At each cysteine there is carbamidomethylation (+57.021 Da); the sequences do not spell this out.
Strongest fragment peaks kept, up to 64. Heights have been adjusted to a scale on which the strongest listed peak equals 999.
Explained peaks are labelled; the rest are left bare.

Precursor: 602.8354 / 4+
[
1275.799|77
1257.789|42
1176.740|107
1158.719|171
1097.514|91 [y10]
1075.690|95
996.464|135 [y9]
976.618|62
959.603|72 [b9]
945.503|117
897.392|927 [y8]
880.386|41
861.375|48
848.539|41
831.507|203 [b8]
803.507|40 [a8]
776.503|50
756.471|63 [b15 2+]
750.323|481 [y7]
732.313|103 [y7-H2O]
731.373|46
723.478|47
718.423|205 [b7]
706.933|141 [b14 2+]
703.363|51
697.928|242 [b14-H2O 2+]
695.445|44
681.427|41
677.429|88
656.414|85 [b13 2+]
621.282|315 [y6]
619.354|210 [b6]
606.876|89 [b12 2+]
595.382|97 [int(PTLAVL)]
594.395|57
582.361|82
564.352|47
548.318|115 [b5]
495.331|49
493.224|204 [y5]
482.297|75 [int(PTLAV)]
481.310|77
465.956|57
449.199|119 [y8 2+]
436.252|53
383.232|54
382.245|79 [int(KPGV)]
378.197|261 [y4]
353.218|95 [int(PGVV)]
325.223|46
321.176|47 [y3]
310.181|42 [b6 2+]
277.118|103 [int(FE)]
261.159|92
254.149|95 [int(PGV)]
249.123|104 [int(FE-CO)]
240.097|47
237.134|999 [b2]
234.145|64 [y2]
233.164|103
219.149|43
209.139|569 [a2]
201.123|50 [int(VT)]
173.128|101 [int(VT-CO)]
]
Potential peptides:
* HVPTLAVLKPGVVTVFEQDGSSK (99%)
Elemental formula: C109H178N28O33
Monoisotopic mass: 2407.3111 Da
Error: +0.6 ppm
Residues whose order the peaks leave open: H1-V2, P3-L5, P10-V12, S22-K23

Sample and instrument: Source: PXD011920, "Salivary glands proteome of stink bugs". Sample details: material: salivary glands (mature females); extract: soluble protein, trypsin digest. The sample was digested using trypsin. The experiment used Q Exactive Plus as its mass spectrometer.